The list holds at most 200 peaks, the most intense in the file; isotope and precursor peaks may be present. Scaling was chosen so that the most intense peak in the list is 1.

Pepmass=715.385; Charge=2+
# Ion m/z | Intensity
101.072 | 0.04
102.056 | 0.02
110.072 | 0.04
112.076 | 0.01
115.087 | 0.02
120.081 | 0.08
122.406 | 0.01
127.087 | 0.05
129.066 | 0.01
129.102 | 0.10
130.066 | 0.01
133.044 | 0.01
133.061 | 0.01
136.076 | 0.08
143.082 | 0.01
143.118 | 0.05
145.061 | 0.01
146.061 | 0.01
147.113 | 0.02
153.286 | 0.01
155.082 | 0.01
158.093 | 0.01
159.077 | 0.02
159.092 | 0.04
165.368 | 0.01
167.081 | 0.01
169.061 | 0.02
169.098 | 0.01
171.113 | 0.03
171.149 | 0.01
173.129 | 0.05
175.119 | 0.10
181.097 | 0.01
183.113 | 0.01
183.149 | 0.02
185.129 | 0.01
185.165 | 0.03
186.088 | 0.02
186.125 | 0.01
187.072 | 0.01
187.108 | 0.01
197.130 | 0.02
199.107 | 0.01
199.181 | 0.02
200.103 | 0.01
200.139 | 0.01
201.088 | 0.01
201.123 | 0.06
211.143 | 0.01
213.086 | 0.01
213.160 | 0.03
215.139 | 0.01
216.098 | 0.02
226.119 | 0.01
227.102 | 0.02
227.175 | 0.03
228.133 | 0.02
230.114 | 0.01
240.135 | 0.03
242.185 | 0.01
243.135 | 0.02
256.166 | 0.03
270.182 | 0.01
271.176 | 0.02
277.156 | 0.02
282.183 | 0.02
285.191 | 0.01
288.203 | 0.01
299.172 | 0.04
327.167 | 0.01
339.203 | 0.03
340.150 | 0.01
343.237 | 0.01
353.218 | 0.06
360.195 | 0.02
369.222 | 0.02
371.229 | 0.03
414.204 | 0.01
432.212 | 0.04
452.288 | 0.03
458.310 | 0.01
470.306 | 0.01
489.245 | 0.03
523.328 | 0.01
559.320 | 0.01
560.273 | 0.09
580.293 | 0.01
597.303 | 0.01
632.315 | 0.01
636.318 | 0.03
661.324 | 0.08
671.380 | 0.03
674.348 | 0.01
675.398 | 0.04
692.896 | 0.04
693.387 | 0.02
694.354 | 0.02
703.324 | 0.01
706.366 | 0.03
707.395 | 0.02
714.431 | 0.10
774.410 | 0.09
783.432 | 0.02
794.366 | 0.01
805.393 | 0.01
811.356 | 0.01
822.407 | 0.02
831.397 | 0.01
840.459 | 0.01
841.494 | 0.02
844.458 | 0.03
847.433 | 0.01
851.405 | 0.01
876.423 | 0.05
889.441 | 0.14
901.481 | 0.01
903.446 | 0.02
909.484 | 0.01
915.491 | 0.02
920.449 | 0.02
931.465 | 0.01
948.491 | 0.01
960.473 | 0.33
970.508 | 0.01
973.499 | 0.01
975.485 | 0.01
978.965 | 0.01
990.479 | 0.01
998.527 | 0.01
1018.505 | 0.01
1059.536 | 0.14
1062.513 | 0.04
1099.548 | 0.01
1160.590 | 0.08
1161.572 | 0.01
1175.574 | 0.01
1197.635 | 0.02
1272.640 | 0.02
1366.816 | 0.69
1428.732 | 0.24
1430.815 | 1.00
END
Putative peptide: LGVTVADLTAE(cam)QR (65%)
Precursor neutral mass: 1428.755 Da
Annotated peaks:
101.072  Imm-Q
143.118  a2
158.093  y1-17
171.113  b2
175.119  y1
242.185  a3
270.182  b3
343.237  a4
353.218  b4-18
371.229  b4
452.288  b5-18
470.306  b5
489.245  y3
523.328  b6-18
560.273  y4
661.324  y5
774.410  y6
889.441  y7
960.473  y8
1059.536  y9
1160.590  y10

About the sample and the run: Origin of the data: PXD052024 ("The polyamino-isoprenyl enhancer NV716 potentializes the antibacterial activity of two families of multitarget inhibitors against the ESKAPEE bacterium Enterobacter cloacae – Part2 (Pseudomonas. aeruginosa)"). The origin of the sample is Pseudomonas aeruginosa BWHPSA046. Conditions of this sample: strain: PAO1; material: total cell lysate; extract: streptavidin enrichment of desthiobiotin-clicked proteins. For digestion, trypsin was used. Source instrument: Q Exactive Plus. Fragment peaks have been charge-reduced to 1+ wherever their charge could be determined.